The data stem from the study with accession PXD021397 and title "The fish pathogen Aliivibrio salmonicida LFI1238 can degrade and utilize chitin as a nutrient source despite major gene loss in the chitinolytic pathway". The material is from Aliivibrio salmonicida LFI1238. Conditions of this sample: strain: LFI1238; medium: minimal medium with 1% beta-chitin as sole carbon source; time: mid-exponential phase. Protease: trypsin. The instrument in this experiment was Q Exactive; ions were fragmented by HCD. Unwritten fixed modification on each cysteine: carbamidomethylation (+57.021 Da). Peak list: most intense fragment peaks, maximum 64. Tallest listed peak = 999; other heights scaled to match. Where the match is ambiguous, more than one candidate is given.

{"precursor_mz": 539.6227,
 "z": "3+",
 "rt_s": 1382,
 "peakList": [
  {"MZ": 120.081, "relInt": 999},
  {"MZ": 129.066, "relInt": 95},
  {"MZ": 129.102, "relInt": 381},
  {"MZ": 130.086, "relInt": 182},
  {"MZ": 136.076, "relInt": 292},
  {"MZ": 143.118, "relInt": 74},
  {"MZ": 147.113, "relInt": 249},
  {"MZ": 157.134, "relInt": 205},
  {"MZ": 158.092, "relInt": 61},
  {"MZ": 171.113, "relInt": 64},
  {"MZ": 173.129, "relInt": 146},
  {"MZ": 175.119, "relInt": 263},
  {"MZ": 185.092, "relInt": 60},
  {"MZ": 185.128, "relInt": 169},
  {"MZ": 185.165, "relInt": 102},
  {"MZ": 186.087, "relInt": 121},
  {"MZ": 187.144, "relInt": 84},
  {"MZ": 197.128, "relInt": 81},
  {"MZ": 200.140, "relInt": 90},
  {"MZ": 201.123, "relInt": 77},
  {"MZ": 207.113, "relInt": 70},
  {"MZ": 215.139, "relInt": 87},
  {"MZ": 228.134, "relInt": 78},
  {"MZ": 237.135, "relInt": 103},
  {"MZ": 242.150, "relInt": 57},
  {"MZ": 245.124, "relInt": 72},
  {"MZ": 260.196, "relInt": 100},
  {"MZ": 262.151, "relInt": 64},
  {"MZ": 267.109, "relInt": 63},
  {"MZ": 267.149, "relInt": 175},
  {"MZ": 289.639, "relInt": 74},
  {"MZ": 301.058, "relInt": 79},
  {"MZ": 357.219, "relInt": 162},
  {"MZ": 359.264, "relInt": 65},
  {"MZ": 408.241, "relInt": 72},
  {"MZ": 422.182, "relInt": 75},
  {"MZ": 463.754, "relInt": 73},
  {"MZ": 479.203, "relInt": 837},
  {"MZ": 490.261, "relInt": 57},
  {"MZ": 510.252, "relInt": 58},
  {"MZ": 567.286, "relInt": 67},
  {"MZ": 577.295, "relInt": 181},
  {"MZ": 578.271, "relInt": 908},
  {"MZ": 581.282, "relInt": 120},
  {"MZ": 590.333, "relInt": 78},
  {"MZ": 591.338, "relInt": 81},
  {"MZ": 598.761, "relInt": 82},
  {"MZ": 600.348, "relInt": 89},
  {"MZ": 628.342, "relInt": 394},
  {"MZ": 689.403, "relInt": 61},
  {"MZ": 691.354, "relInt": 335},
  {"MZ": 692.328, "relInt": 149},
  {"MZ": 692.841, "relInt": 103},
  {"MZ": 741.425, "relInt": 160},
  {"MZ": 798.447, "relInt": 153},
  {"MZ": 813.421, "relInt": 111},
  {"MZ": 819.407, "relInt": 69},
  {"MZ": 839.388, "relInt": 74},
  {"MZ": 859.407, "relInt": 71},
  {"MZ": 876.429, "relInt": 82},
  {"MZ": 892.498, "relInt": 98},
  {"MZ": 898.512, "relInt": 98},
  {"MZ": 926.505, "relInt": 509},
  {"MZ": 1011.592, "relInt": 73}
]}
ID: ITRQEIGQIVGCSR
Confidence: near certain, 99%
Mass error: -0.1 ppm
Cleavages seen: 10 of 13
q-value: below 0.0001
Protein: Cyclic AMP receptor protein (crp, B6EML7)
Protein's organism: Aliivibrio salmonicida
Neutral mass: 1615.846 Da
Residues whose order the peaks leave open: I1-T2, R3-E5
Annotation: 143.118 is internal IG-CO | 158.092 is y1-NH3 | 171.113 is internal IG | 175.119 is y1 | 186.087 is internal GQ | 187.144 is a2 | 197.128 is b2-H2O | 215.139 is b2 | 242.150 is internal QI | 245.124 is y2-NH3 | 262.151 is y2 | 289.639 is y5(2+) | 422.182 is y3 | 463.754 is b8(2+) | 479.203 is y4 | 578.271 is y5 | 600.348 is a5 | 628.342 is b5 | 691.354 is y6 | 741.425 is b6 | 798.447 is b7 | 819.407 is y7 | 859.407 is y8-NH3 | 876.429 is y8 | 898.512 is a8 | 926.505 is b8